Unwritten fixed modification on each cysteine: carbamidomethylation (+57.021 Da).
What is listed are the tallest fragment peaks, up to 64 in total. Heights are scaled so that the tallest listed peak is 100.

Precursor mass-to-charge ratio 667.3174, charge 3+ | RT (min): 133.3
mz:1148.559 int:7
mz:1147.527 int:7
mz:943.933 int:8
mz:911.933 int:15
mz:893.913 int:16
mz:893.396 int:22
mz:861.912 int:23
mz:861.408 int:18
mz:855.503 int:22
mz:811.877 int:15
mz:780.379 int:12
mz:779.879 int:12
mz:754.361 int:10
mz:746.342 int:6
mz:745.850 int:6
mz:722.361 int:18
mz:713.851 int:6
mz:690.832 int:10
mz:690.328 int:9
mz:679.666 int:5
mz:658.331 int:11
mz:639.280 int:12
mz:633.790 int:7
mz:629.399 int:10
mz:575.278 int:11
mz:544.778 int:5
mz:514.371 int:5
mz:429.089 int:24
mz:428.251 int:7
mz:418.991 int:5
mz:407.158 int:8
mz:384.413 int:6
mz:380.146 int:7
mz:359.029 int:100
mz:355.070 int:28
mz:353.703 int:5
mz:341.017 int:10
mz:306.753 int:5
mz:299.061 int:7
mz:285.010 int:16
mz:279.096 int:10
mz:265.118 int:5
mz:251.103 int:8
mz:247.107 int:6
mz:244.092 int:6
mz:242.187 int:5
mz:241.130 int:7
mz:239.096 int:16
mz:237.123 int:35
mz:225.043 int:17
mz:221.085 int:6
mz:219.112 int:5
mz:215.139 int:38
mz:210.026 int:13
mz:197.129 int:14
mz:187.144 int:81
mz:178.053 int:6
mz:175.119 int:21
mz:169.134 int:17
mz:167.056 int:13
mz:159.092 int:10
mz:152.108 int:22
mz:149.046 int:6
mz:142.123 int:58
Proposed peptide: LTYDQLDQLRDWMM(ox)R, probability 0.50 or LTYDQLDQLRDWM(ox)MR, probability 0.50
Too few site-determining ions to place the modification firmly.
Protein's organism: Leishmania tarentolae
Neutral mass: 1998.930 Da
Peak assignments, taking the likeliest candidate: y1+ at 175.119 | y4+ at 639.280 | y9++ at 633.790 | y10++ at 690.328 | y11++ at 754.361 | y12++ at 811.877 | y13++ at 893.396 | y14++ at 943.933 | b2+ at 215.139 | y4-CH4SO+ at 575.278 | y10-CH4SO++ at 658.331 | y11-CH4SO++ at 722.361 | y11-NH3++ at 745.850 | y12-CH4SO++ at 779.879 | y13-CH4SO++ at 861.408 | y14-CH4SO++ at 911.933 | b2-H2O+ at 197.129 | a2+ at 187.144 | int(TYD) at 380.146 | int(YDQ) at 407.158 | imm(W) at 159.092 | y10++ isotope at 690.832 | y12-CH4SO++ isotope at 780.379 | y13-CH4SO++ isotope at 861.912

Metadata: The study's record names Leishmania tarentolae and Trypanosoma cruzi cruzi. Protease for the digest: trypsin. The instrument was Q Exactive.